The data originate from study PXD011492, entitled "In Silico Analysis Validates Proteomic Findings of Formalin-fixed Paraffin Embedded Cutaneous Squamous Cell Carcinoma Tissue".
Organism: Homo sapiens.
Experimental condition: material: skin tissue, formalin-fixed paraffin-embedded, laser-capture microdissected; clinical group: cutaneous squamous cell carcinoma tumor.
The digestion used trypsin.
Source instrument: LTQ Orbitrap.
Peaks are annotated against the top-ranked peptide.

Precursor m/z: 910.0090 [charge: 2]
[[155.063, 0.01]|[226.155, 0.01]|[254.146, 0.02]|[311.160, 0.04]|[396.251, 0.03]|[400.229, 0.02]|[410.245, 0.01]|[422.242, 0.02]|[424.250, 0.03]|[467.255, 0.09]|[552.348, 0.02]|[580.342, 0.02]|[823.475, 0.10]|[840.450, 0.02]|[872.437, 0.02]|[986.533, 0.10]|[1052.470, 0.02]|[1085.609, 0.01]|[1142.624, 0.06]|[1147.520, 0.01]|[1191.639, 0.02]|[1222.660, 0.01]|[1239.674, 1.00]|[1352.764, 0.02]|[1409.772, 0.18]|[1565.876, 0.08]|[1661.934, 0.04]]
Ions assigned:
- y4+, 400.229
- y9+, 823.475
- y10+ +Y, 986.533
- y11+ +V, 1085.609
- y12+ +G, 1142.624
- y13+ +P, 1239.674
- y14+ +L, 1352.764
- y15+ +G, 1409.772
- y17+ +GV, 1565.876
- b2+ +[+57.0215]-VP, 254.146
- b4+ +GV, 410.245
- b5+ +G, 467.255
- b6+ +L, 580.342
- y13-NH3+, 1222.660
- a2+, 226.155
- a6+, 552.348
- int PGVGL, 424.250
Sequence: [+57.0215]-VPGVGLPGVYPGGVLPGAR
Estimated probability: 0.65
Other possibilities: another sequence or form (prob. 0.35)
Observed mass: 1818.003 Da